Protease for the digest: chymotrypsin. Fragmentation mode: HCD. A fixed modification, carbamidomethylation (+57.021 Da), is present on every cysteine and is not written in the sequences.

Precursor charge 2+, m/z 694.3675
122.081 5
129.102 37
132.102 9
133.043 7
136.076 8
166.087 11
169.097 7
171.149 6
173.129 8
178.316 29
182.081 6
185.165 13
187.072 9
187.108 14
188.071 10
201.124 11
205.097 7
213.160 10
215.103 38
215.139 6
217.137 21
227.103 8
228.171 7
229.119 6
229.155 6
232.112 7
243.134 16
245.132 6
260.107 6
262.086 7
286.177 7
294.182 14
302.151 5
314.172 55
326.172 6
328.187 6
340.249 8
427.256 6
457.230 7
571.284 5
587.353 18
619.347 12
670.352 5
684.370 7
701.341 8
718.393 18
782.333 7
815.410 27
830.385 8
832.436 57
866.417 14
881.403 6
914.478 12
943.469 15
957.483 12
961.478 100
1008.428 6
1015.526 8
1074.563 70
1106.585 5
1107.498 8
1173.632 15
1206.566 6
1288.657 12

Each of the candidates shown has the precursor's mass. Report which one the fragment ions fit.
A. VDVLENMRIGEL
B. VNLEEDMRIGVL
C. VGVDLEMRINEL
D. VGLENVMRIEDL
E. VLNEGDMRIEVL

Option A.

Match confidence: 0.99
Peak assignments:
132.102	y(1)
185.165	internal-VL-CO
187.072	internal-GE
187.108	a(2)
213.160	internal-VL
215.103	b(2)
243.134	y(2)-H2O
286.177	a(3)
314.172	b(3)
328.187	internal-DVL
427.256	b(4)
457.230	internal-DVLE
587.353	y(5)
718.393	y(6)
815.410	y(7)-NH3
832.436	y(7)
943.469	y(8)-H2O
957.483	b(8)
961.478	y(8)
1074.563	y(9)
1173.632	y(10)
1288.657	y(11)